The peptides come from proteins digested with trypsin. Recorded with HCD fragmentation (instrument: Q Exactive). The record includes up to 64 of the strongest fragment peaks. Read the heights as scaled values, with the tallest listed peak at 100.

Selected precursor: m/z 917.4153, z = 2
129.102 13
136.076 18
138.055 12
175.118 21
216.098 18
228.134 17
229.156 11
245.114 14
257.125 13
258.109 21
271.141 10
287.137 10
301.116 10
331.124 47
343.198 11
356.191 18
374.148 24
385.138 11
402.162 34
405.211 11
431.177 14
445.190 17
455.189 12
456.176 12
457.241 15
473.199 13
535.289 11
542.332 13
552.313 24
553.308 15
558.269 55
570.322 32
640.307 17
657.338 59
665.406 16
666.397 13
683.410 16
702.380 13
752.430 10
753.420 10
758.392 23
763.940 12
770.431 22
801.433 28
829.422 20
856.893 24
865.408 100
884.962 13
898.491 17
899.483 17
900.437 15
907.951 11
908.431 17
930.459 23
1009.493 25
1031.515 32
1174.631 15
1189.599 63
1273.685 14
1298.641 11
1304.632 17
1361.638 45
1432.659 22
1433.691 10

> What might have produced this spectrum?
1. TNDAAGDGTTTATVLAHAM[Oxidation] (good, 95%)

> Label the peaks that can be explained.
374.148,y3
445.190,y4
558.269,y5
657.338,y6
758.392,y7
829.422,y8
930.459,y9
1031.515,y10
1189.599,y12
1304.632,y13
1361.638,y14
1432.659,y15
216.098,b2
331.124,b3
402.162,b4
473.199,b5
385.138,b4-NH3
455.189,b5-H2O
456.176,b5-NH3
258.109,int(DAA)
301.116,int(NDA)

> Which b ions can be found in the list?
b2, b3, b4 and b5.

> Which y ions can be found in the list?
y3, y4, y5, y6, y7, y8, y9, y10, y12, y13, y14 and y15.

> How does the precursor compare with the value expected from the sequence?
We calculate m/z 917.4178, so the error is -2.7 ppm.

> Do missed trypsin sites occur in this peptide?
There are none.